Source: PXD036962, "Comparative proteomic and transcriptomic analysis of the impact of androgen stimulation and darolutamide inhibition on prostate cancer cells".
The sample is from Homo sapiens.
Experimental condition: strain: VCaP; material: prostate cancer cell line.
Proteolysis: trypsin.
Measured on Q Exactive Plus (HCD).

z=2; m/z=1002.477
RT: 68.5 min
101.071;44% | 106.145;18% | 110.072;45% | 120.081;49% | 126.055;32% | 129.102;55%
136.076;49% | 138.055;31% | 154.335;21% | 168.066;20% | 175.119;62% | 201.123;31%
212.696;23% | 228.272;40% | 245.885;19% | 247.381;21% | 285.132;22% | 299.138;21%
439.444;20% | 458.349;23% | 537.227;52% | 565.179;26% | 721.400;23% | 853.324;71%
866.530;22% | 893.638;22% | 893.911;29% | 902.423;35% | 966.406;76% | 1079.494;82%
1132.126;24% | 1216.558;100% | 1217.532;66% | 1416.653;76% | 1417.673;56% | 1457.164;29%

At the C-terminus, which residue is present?
R, that is, arginine.

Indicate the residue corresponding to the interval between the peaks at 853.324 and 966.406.
The difference is 113.082, which corresponds to leucine or isoleucine (L/I), residue mass 113.084.

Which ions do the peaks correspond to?
m/z 1216.558: y10
m/z 1079.494: y9
m/z 966.406: y8
m/z 1416.653: y12
m/z 853.324: y7
m/z 175.119: y1
m/z 537.227: y4
m/z 110.072: imm(H)
m/z 101.071: imm(Q)
m/z 902.423: y15^2
m/z 201.123: b2
m/z 893.911: y15-NH3^2

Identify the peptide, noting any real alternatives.
SLQC(+57.02)VSLHLLSNDMC(+57.02)AR
Estimated probability: 99%

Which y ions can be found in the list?
y1, y4, y7, y8, y9, y10, y12 and y15.

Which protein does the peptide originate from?
Kallikrein-2 (KLK2, P20151), residues 170 to 186.